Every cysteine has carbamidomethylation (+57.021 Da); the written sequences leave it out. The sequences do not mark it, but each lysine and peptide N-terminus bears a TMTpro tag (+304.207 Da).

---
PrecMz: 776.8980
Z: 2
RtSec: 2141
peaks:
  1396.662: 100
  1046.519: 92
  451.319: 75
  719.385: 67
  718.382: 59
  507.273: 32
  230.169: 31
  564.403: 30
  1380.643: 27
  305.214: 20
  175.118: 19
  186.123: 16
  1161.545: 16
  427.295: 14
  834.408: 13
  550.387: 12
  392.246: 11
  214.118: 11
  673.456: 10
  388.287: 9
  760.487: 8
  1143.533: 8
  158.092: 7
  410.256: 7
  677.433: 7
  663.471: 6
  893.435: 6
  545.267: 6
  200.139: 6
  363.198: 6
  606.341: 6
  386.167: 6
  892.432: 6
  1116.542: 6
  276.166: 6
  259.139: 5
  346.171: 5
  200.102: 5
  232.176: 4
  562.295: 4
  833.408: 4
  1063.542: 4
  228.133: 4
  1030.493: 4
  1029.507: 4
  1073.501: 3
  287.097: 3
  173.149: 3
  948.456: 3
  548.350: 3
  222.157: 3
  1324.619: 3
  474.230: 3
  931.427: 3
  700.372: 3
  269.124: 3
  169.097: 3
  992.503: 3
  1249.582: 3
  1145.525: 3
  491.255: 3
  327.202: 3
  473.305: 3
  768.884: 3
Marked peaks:
- 175.12: y1
- 276.17: y2
- 363.20: y3
- 491.26: y4
- 562.30: y5
- 718.38: y7
- 833.41: y8
- 474.23: y9 2+
- 1046.52: y10
- 1161.55: y11
- 392.25: b1
- 507.27: b2
- 606.34: b3
- 892.43: b6
- 158.09: y1-NH3
- 259.14: y2-NH3
- 346.17: y3-NH3
- 545.27: y5-NH3
- 700.37: y7-H2O
- 1143.53: y11-H2O
- 228.13: GVA internal
- 287.10: NDG internal
- 386.17: VNDG internal
- 305.21: cleaved tag
- 893.44: b6 13C
Putative IDs:
#1 SN(+0.98)VNDGVAQSTR: very high, 99%
PTMs: deamidation on N2; Monoisotopic mass: 1551.7814 Da; Mass error: +0.1 ppm; Organism: Mus musculus; Residues whose order the peaks leave open: none

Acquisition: Organism(s): Mus musculus. Experimental condition: material: chondrocytes; extract: total protein (unenriched); fraction: 10. Digestion of the proteins employed trypsin. Spectra were acquired on Orbitrap Fusion Lumos.